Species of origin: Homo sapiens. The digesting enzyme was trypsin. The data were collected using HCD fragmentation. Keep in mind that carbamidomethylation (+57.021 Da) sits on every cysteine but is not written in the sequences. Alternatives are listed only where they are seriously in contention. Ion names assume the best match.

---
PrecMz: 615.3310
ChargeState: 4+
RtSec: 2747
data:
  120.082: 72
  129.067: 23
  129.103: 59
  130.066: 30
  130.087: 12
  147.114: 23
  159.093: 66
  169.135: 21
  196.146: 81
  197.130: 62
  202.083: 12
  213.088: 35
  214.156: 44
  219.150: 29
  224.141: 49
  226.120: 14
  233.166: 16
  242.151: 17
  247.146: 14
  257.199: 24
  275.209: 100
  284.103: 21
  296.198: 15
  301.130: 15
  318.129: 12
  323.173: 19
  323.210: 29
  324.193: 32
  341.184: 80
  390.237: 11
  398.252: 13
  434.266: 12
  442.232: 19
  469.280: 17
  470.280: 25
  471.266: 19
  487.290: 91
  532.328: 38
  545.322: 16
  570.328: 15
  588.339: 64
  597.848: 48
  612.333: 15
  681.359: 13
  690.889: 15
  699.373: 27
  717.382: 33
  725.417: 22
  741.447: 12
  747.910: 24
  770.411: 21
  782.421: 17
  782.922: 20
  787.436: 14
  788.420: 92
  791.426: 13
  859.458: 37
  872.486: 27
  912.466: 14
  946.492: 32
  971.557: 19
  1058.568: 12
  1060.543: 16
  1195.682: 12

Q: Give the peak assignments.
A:
147.114 y1
275.209 y2
390.237 y3
487.290 y4
588.339 y5
717.382 y6
788.420 y7
859.458 y8
946.492 y9
1060.543 y10
242.151 b2
129.103 y1-H2O
130.087 y1-NH3
257.199 y2-H2O
469.280 y4-H2O
570.328 y5-H2O
699.373 y6-H2O
770.411 y7-H2O
224.141 b2-H2O
323.210 b3-H2O
324.193 b3-NH3
470.280 b4-H2O
471.266 b4-NH3
434.266 b7-H2O^2
532.328 b9-H2O^2
1195.682 b10-NH3
597.848 b10-H2O^2
690.889 b11-H2O^2
747.910 b12-H2O^2
791.426 b13-H2O^2
214.156 a2
169.135 int. PV-CO
197.130 int. PV
202.083 int. NS
213.088 int. PD
219.150 int. VF-CO
247.146 int. VF
301.130 int. WN
318.129 int. MW
341.184 int. PDK
398.252 int. LQR
442.232 int. TPDK
545.322 int. FLQR
120.082 Imm-F
159.093 Imm-W

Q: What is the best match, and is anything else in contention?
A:
1. QIVFLQRPVMWNSAAQ[+0.9840]TPDKK, probability 0.99